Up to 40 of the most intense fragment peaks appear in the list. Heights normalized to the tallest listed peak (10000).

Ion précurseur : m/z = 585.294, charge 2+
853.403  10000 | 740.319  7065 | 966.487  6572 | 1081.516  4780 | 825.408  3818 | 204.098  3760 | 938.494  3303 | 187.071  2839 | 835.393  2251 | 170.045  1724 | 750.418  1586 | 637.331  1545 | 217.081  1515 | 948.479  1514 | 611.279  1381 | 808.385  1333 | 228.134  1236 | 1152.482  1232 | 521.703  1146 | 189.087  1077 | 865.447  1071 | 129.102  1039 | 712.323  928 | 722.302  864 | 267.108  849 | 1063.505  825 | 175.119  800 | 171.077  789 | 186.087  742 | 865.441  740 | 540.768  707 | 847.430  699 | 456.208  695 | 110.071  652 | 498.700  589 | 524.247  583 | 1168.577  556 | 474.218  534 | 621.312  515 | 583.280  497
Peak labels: 204.098 = y2 +NA; 825.408 = y7; 217.081 = b2 +TD; 474.218 = b4 +KE; 611.279 = b5 +H; 740.319 = b6 +E; 853.403 = b7 +L; 966.487 = b8 +L; 540.768 = b9++ +N; 186.087 = y2-H2O; 187.071 = y2-NH3; 808.385 = y7-NH3; 456.208 = b4-H2O; 722.302 = b6-H2O; 835.393 = b7-H2O; 948.479 = b8-H2O; 1063.505 = b9-NH3; 189.087 = a2; 583.280 = a5; 712.323 = a6; 938.494 = a8; 228.134 = internal LN; 267.108 = internal EH; 524.247 = internal KEHE; 110.071 = imm H
Top candidate: TDKEHELLNA (near certain)
PTMs: none | Molecular formula: C49H80N14O19 | Matched intensity: 75% | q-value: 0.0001

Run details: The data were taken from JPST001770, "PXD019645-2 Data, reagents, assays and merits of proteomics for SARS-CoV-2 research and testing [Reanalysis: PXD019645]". Enzyme used for proteolysis: trypsin. Spectra from Orbitrap Fusion Lumos.